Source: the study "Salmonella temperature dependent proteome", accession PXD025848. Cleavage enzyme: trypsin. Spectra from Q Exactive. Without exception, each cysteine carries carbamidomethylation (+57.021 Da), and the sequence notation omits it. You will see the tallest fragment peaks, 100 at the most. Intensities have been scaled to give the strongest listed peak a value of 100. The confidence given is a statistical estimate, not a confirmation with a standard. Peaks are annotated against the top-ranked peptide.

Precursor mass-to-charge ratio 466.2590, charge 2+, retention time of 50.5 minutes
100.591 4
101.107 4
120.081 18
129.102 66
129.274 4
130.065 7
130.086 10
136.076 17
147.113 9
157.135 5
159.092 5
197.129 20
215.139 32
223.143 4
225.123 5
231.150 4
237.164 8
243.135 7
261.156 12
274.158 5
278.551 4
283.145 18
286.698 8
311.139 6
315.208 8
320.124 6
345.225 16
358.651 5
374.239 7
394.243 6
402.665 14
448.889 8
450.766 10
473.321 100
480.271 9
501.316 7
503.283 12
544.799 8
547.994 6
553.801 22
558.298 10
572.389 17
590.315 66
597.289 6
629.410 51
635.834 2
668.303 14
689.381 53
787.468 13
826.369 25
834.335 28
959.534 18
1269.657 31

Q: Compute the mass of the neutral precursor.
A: With 1.00728 as the proton mass, (m/z − 1.00728) × 2 = 930.503 Da.

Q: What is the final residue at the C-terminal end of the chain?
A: K (lysine).

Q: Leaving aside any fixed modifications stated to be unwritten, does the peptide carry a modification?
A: No.

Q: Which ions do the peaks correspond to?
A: 147.113 = y1 +K; 261.156 = y2 +N; 374.239 = y3 +L; 503.283 = y4 +E; 590.315 = y5 +S; 689.381 = y6 +V; 243.135 = b2 +EI; 129.102 = y1-18; 130.086 = y1-17; 225.123 = b2-18; 215.139 = a2; 101.107 = imm K

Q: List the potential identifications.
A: EIVSELNK (firm, 99%)
Another precursor seems to contribute: KYFGDGTGVGLRK, charge 3, m/z 466.59; its peaks: 473.321 = y4; 572.389 = y5; 629.410 = y6; 668.303 = b6; 826.369 = b8; 1269.657 = y12